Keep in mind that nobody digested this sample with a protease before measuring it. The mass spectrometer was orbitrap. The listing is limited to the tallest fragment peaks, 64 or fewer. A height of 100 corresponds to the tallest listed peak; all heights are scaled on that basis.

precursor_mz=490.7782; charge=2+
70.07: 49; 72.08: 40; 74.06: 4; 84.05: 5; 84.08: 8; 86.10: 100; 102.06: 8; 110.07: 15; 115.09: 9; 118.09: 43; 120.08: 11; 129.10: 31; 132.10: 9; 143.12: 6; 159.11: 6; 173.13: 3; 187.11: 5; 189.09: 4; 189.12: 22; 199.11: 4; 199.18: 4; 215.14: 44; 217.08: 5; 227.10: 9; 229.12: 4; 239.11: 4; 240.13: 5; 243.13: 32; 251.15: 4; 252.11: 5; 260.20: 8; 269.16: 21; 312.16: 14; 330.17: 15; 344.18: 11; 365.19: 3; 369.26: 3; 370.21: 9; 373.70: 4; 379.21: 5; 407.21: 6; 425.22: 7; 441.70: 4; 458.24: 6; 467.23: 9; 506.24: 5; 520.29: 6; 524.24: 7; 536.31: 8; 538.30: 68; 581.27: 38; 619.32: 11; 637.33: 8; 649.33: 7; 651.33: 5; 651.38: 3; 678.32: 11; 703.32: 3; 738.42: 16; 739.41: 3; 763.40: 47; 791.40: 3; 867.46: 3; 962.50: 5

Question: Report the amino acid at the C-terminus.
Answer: Leucine or isoleucine [L/I].

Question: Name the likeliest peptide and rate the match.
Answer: LESLPATHI
Estimated probability: 0.90
Could also be: n/a

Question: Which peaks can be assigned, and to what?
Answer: 132.10 y1, 269.16 y2, 370.21 y3, 538.30 y5, 651.38 y6, 738.42 y7, 867.46 y8, 243.13 b2, 330.17 b3, 251.15 y2-H2O, 520.29 y5-H2O, 312.16 b3-H2O, 215.14 a2, 189.09 int(ES-CO), 217.08 int(ES), 239.11 int(TH), 407.21 int(PATH), 70.07 imm P, 74.06 imm T, 84.05 imm E-H2O, 86.10 imm L/I, 102.06 imm E, 110.07 imm H

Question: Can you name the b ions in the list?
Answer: b2 and b3.

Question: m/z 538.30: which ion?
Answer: The annotation at m/z 538.30 is y5, which stands for the last 5 residues (PATHI), charge 1+.